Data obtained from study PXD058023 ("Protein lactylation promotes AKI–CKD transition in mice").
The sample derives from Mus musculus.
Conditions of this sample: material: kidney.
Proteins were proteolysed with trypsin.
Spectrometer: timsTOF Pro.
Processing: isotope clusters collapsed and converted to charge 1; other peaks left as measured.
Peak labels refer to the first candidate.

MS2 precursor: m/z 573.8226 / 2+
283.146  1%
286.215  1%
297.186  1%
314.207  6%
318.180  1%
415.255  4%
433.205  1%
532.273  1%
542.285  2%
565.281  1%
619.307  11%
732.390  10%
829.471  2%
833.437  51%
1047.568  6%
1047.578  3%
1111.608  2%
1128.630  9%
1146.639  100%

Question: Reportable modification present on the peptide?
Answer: Yes. What should be reported: hydroxyisobutyrylation on K2.

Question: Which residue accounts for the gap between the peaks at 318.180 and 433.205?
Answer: Measured gap 115.025 versus residue mass 115.027: a match to aspartate (D).

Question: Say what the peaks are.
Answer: 286.215 [a2], 314.207 [b2], 318.180 [y3], 415.255 [b3], 433.205 [y4], 532.273 [y5], 619.307 [y6], 732.390 [y7], 829.471 [b7], 833.437 [y8], 1047.568 [y9], 1146.639 [precursor]

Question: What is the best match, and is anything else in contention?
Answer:
  VK[+86.0368]TISVDGNK: strong, 90%

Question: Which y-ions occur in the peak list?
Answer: y3, y4, y5, y6, y7, y8 and y9.

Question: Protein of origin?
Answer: Ras-related protein Rab-18 (Rab18, P35293), residues 47 to 56.

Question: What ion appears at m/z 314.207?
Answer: The m/z 314.207 peak is b2, meaning the first 2 residues (VK), charge 1+.